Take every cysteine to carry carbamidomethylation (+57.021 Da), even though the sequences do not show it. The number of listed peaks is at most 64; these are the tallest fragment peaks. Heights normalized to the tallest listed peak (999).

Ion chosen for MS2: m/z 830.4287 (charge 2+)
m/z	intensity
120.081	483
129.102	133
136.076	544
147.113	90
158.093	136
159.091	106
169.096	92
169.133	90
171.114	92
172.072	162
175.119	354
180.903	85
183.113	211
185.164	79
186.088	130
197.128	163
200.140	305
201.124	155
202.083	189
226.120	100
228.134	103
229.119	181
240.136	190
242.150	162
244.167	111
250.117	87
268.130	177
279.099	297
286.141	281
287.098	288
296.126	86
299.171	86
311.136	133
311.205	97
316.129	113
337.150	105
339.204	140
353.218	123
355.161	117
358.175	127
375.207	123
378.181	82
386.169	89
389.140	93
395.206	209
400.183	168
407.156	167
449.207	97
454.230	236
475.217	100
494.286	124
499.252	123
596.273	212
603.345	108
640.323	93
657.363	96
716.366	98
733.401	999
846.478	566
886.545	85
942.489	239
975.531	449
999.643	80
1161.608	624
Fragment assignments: 136.076 Imm-Y | 158.093 y_1-NH3 | 159.091 Imm-W | 169.096 internal PA | 171.114 internal AV | 172.072 internal GN | 175.119 y_1 | 201.124 a_2 | 229.119 b_2 | 240.136 internal PAA | 242.150 internal AAV | 268.130 b_3-H2O | 286.141 b_3 | 287.098 internal DGN | 316.129 internal WE | 339.204 internal PAAV | 353.218 internal LPAA | 378.181 y_3-NH3 | 386.169 internal DGNV | 395.206 y_3 | 400.183 b_4 | 499.252 b_5 | 716.366 y_13 2+ | 733.401 y_7 | 846.478 y_8 | 975.531 y_9 | 1161.608 y_10
Leading candidate: LDGNVWELPAAVYGR
Probability: 0.99
Alternatives: nothing close
Mods: none; Calculated monoisotopic mass: 1658.8417 Da; Error: +0.7 ppm; Bonds covered: 9 of 14; Neutral mass: 1658.843 Da

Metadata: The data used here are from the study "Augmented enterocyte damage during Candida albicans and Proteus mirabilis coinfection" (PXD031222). The study covers Candida albicans and Proteus mirabilis HI4320. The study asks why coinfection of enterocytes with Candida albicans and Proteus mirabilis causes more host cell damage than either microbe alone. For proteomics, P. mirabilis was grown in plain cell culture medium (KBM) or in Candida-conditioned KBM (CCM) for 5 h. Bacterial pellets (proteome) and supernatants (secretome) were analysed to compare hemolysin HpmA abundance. Sample conditions: strain: HI4320; medium: KBM cell culture medium; treatment: none (unconditioned medium); time: 5 h. enzyme=trypsin. Run on Q Exactive HF.